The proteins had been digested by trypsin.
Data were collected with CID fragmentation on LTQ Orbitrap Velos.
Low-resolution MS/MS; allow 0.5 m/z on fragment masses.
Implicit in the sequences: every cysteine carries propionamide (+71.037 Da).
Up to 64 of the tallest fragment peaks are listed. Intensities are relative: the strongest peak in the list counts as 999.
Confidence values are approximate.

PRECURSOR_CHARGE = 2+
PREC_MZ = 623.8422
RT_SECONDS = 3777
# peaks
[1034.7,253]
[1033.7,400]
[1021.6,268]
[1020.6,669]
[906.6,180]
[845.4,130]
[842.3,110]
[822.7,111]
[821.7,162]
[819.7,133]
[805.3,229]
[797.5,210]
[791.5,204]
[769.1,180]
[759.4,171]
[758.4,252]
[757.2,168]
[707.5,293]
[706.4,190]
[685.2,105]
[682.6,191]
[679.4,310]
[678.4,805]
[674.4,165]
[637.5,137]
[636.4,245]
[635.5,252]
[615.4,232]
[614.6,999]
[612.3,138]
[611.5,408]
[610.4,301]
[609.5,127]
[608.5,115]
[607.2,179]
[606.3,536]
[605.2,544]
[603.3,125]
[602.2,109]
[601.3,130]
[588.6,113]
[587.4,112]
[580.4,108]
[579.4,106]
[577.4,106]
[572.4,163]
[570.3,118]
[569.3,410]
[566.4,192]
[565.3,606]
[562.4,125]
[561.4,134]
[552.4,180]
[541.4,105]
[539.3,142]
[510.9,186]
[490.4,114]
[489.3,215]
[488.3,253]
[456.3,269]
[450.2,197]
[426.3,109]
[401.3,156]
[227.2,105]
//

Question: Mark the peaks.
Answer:
y3	450.2
y4	565.3
y5	678.4
y6	791.5
y7	906.6
y8	1020.6
y8^2	510.9
b2	227.2
b4	456.3
b5	569.3
b6	682.6
b7	797.5
b5-NH3	552.4
a5	541.4
precursor-H2O^2	614.6
y4 M+1	566.4
b5 M+1	570.3
y5 M+1	679.4
y8 M+1	1021.6

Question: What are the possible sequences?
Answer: LINDILDFQR
Conf.: 99%

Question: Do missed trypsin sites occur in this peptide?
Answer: No missed cleavages.

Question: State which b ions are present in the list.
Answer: b2, b4, b5, b6 and b7.

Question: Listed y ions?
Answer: y3, y4, y5, y6, y7 and y8.